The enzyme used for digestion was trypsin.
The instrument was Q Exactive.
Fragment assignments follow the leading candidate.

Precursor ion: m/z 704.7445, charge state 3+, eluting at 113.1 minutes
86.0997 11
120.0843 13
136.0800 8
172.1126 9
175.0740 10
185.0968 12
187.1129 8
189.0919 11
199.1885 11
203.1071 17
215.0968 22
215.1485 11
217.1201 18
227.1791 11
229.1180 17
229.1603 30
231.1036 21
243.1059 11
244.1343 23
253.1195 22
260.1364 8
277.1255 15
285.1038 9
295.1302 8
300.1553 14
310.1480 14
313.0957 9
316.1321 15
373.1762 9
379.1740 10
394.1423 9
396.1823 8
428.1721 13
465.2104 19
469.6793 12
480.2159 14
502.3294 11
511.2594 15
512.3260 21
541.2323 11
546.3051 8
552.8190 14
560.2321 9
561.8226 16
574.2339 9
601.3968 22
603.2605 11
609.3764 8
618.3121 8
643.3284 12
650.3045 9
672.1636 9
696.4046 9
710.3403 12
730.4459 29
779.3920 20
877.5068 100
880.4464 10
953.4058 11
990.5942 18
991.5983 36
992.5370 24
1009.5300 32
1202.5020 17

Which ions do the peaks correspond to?
86.0997 immonium L/I; 120.0843 immonium F; 502.3294 y4; 512.3260 b5; 552.8190 b11-H2O²⁺; 561.8226 b11²⁺; 601.3968 y5; 609.3764 b6; 730.4459 y6; 877.5068 y7; 990.5942 y8; 992.5370 y18²⁺; 1009.5300 b10

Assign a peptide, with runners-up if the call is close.
KVGNIPPDSTLIFEVELLK
P(correct): 0.99

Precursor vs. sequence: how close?
Theory gives m/z 704.7365; the error is then +11.3 ppm.